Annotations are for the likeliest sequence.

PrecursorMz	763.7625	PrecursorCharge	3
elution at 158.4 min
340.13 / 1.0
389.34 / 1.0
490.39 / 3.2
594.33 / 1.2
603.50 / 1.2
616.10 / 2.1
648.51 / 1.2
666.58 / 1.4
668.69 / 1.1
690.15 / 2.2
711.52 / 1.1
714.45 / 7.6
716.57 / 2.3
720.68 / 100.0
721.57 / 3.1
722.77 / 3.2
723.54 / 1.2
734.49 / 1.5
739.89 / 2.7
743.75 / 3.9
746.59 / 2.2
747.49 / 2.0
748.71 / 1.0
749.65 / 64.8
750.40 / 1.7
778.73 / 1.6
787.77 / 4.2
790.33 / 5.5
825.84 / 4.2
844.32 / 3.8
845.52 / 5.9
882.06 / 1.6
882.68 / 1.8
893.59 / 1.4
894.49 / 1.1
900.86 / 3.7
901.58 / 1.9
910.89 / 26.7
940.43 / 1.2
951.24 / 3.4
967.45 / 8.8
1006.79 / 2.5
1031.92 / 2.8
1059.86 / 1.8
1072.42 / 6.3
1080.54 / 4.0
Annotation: 490.39 [y4], 716.57 [y6], 845.52 [y7], 690.15 [y11^2], 790.33 [y13^2], 825.84 [y14^2], 910.89 [y16^2], 967.45 [y17^2], 1031.92 [y18^2], 1080.54 [y19^2], 720.68 [y19^3], 616.10 [b11^2], 787.77 [b14^2], 844.32 [b15^2], 900.86 [b16^2], 951.24 [b17^2], 1072.42 [b19^2], 1006.79 [b18-H2O^2]
Possible peptides:
#1 (carb)-SPEIGLATVYRTLELLTELK: more likely than not, 80%

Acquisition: Sample species: Bacillus subtilis subsp. subtilis str. 168. Experimental condition: strain: 168 trp+; material: cells; extract: Lys-C digest; method: LTQ Orbitrap Elite, CID. MS2 fragmentation method: CID. Expect fragment mass errors of up to 0.5 m/z.